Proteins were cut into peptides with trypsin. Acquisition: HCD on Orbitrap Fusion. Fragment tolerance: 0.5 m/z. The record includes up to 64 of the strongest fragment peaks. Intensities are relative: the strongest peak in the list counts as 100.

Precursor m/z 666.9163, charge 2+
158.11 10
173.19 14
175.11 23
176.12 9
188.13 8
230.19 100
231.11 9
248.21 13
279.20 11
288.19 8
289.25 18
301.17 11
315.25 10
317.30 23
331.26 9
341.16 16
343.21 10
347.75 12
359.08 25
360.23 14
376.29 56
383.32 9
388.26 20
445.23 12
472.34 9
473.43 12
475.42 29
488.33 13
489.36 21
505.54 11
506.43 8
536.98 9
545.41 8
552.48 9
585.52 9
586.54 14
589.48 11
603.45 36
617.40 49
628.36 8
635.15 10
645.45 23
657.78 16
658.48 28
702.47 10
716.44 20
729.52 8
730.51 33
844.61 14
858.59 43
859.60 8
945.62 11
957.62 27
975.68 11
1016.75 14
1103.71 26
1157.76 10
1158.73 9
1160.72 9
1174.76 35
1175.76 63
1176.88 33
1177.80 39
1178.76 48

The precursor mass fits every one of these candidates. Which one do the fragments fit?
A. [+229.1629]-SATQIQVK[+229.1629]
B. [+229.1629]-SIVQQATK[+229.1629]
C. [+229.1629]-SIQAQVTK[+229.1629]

Pick A, [+229.1629]-SATQIQVK[+229.1629]. b and y ions matched in the spectrum: 16 for A, 5 for B and 5 for C.

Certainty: 99%
Labelled peaks:
376.29 → y1 +K[+229.1629]
475.42 → y2 +V
603.45 → y3 +Q
716.44 → y4 +I
359.08 → y4^2+
844.61 → y5 +Q
945.62 → y6 +T
473.43 → y6^2+
1016.75 → y7 +A
317.30 → b1 +[+229.1629]-S
388.26 → b2 +A
489.36 → b3 +T
617.40 → b4 +Q
730.51 → b5 +I
858.59 → b6 +Q
957.62 → b7 +V
585.52 → y3-H2O
289.25 → a1
702.47 → a5
859.60 → b6 M+1